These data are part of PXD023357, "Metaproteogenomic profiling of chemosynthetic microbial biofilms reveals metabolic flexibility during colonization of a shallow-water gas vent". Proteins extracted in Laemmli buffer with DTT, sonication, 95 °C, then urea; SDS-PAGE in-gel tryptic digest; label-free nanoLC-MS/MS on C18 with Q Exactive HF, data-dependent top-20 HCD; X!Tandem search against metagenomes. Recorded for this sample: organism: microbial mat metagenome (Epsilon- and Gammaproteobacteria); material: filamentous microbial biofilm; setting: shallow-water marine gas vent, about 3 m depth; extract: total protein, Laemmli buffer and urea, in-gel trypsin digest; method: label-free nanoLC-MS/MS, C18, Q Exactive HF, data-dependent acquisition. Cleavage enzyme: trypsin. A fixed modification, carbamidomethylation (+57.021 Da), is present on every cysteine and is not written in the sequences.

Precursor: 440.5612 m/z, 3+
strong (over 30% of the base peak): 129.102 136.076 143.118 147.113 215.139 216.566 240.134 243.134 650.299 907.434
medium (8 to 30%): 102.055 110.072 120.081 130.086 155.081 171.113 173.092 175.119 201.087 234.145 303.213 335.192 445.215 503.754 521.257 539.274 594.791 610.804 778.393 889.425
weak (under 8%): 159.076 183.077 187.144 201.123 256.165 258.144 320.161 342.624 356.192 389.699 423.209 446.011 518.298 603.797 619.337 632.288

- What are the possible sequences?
  IEAVQ(+0.98)KEGETSK
Chance of being right: 0.99
Could also be: none

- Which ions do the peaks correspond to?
  129.102  y1-H2O
215.139  a2
147.113  y1
143.118  internal AV-CO
650.299  y6
907.434  y8
243.134  b2
778.393  y7
171.113  internal AV
201.087  internal EA
130.086  y1-NH3
539.274  y10++
234.145  y2
102.055  imm. E
521.257  y5
445.215  y8-H2O++
335.192  y3
173.092  internal EA-CO
889.425  y8-H2O
503.754  y9++
594.791  y11-H2O++
632.288  y6-H2O
389.699  y7++
183.077  internal EA-H2O
258.144  internal Q(+0.98)K
603.797  y11++

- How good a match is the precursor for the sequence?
  The error is +0.1 ppm, given a calculated m/z of 440.5612.

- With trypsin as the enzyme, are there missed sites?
  Missed after K6; count 1.